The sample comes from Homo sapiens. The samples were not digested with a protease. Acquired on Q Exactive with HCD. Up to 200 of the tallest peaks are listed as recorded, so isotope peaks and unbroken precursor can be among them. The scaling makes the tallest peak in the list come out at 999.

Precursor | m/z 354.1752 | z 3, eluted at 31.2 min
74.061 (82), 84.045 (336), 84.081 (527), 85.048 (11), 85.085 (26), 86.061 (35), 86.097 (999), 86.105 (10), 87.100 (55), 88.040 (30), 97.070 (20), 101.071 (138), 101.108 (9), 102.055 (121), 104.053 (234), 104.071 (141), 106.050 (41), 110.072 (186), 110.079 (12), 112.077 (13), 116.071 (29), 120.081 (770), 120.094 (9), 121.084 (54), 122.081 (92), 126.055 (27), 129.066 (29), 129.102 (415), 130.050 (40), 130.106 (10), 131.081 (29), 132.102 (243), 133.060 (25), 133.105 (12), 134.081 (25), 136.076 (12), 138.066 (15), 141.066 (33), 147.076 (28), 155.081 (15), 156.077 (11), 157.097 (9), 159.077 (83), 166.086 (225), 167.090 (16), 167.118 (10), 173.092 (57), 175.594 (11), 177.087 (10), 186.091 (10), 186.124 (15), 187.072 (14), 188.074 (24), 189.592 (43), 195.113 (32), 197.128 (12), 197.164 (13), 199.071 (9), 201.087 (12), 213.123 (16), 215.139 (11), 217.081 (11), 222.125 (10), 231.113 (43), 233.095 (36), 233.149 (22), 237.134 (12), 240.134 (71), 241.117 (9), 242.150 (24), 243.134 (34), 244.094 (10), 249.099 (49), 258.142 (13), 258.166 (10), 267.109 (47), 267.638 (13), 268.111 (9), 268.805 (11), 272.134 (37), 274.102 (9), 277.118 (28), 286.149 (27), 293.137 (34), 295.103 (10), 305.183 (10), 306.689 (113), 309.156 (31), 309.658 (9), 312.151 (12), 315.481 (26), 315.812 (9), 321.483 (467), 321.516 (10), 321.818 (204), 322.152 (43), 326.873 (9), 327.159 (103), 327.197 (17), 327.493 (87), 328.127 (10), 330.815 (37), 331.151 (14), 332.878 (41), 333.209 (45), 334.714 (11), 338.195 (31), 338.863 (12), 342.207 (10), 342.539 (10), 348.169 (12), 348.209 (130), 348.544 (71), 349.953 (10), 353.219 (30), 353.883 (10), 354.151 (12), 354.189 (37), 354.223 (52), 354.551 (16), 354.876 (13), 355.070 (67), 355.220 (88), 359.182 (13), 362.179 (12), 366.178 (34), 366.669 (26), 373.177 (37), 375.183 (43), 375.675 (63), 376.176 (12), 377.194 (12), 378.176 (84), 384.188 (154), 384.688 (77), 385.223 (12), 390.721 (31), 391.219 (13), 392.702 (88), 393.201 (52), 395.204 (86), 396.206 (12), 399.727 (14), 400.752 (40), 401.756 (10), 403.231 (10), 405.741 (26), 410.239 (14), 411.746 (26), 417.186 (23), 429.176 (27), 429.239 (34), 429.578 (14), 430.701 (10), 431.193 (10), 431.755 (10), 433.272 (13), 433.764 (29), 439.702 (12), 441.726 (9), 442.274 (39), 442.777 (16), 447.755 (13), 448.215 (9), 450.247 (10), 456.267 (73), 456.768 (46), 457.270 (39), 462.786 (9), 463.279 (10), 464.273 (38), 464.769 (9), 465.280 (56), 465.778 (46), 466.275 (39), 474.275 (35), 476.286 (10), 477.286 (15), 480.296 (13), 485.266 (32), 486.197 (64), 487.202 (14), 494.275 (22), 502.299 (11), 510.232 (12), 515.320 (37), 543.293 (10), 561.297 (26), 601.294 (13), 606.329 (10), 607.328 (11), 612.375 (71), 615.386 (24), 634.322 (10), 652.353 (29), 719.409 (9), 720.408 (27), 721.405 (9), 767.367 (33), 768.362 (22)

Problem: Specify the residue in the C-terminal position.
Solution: The residue is phenylalanine (F).

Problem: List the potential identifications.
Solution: KEHVGTDQF - 0.95

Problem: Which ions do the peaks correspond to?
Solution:
166.086  y1
258.142  b2
395.204  b3
494.275  b4
767.367  b7
384.188  b7^2+
448.215  b8^2+
277.118  y2-NH3
240.134  b2-H2O
241.117  b2-NH3
377.194  b3-H2O
378.176  b3-NH3
189.592  b3-NH3^2+
267.638  b5-NH3^2+
375.183  b7-H2O^2+
375.675  b7-NH3^2+
439.702  b8-NH3^2+
101.108  a1
466.275  a4
348.169  precursor-H2O^3+
274.102  internal GTD
366.178  internal EHV
74.061  immonium T
84.045  immonium E-H2O
84.081  immonium K-NH3
88.040  immonium D
101.071  immonium Q
102.055  immonium E
110.072  immonium H
120.081  immonium F
85.048  immonium E-H2O isotope
85.085  immonium K-NH3 isotope
121.084  immonium F isotope
167.090  y1 isotope
376.176  b7-NH3^2+ isotope
384.688  b7^2+ isotope
396.206  b3 isotope

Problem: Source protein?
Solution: NADH dehydrogenase [ubiquinone] 1 alpha subcomplex assembly factor 2 (NDUFAF2, Q8N183), residues 20 to 28.

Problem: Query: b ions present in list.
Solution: b2, b3, b4, b7 and b8.